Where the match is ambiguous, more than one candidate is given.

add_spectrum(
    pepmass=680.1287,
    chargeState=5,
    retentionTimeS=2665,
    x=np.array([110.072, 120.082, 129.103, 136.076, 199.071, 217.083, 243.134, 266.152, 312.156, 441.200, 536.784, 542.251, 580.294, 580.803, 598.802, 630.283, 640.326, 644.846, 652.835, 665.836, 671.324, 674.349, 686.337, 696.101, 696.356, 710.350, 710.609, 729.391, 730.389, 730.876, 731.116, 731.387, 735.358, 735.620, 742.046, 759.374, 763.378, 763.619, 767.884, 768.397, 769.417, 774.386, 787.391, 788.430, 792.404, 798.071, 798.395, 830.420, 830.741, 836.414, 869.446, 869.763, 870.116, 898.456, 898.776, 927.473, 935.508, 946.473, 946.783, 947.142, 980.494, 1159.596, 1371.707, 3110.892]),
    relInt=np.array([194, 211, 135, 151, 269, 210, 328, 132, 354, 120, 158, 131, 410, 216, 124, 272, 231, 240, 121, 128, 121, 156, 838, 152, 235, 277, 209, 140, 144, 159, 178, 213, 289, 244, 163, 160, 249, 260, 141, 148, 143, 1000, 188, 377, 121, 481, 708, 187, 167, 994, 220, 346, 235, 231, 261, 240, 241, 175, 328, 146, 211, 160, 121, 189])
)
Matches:
#1 ESLETGSSVDAPPRPYHTTPN[+0.9840]SHFGTENVLR (fairly confident, 90%)
Monoisotopic mass: 3395.6018 Da; Mass error: +1.6 ppm; Share of listed intensity explained: 50%; Bond coverage: 15 of 30; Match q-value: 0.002; Source protein: Extended synaptotagmin-1 (Esyt1, Q3U7R1); Species: Mus musculus; Order taken from the database: E1-S2, L3-T5, P13-H17, P20-N21, G25-R31
Annotated peaks: y7 at 788.430 | y8 at 935.508 | y9++ at 536.784 | y10 at 1159.596 | y10++ at 580.294 | y12++ at 686.337 | y14++ at 787.391 | y19+++ at 742.046 | y20+++ at 774.386 | y21+++ at 798.071 | y22+++ at 836.414 | y23+++ at 869.446 | y24+++ at 898.456 | y25+++ at 927.473 | y26+++ at 946.473 | b2 at 217.083 | b2-H2O at 199.071 | b3-H2O at 312.156 | b4-H2O at 441.200 | b5-H2O at 542.251 | internal LE at 243.134 | internal APP at 266.152 | Imm-H at 110.072 | Imm-F at 120.082 | Imm-Y at 136.076

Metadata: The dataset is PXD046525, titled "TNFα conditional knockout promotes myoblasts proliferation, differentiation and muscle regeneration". The biological material was derived from Mus musculus. The study asks how loss of TNFα in muscle affects myoblast differentiation and which proteins in the TNFα pathway change. Primary myoblasts from floxed control and TNFα conditional knockout mice were differentiated for 2 days, and their nuclear and cytoplasmic proteins were profiled separately. Protease used: trypsin. Fragment spectra were generated by HCD and measured on Orbitrap Exploris 480.